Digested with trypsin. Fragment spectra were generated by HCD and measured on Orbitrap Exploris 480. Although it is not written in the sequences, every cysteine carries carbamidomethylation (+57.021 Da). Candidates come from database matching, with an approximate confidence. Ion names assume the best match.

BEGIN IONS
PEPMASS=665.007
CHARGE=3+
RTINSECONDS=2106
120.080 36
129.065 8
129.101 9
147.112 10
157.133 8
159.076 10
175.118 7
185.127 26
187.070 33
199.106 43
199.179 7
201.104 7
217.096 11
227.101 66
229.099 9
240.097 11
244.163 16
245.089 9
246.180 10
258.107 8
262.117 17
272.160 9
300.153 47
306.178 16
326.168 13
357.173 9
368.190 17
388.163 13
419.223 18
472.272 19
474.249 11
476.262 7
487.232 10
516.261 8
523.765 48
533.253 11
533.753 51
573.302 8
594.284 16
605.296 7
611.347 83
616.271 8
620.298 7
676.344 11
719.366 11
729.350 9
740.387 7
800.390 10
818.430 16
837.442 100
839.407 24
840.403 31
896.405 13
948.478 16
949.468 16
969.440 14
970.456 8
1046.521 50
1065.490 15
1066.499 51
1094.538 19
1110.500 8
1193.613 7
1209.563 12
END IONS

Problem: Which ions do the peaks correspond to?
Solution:
mz,ion
129.10,y1-H2O
147.11,y1
159.08,a2
187.07,b2
244.16,y2
272.16,a3
300.15,b3
306.18,y6++
357.17,int(VEQ)
368.19,int(PAAQ)
419.22,y8++
474.25,y9-H2O++
594.28,int(PEPAAQ)
611.35,y6
729.35,b8
740.39,y7
800.39,b9
837.44,y8
948.48,y9-NH3
1094.54,y10
1193.61,y11

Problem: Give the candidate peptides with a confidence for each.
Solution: {"GEILGGMAAVEQPEPAAQPK": "99%"}

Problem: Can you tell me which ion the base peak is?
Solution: It is y8 at m/z 837.442: the last 8 residues (PEPAAQPK), charge 1+.

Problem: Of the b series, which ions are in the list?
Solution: b2, b3, b8 and b9.

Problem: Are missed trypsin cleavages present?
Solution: No missed cleavages.